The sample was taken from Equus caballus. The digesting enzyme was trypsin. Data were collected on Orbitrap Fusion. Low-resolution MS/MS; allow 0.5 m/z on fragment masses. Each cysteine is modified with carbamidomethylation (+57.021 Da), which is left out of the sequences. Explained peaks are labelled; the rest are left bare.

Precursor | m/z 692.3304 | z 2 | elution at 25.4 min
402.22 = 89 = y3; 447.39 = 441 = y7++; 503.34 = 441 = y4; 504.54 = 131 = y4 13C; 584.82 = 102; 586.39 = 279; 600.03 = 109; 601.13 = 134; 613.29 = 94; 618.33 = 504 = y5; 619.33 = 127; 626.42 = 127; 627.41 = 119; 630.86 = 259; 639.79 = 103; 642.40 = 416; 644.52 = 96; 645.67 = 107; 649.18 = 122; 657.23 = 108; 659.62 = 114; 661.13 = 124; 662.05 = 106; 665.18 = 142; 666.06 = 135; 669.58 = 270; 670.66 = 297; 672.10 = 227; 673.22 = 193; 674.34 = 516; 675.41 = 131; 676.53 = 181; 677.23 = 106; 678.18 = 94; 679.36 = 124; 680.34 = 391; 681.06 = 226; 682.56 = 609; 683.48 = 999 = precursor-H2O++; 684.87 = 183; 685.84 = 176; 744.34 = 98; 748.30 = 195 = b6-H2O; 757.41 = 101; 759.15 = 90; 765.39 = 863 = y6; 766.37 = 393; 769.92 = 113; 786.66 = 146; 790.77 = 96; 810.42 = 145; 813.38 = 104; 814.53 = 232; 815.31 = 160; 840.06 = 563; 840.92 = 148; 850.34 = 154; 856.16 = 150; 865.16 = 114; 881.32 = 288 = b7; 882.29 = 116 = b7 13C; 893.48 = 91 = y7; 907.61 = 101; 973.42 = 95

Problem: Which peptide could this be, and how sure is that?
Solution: (pyro)-QTYDKFDTNLR
Confidence: 0.99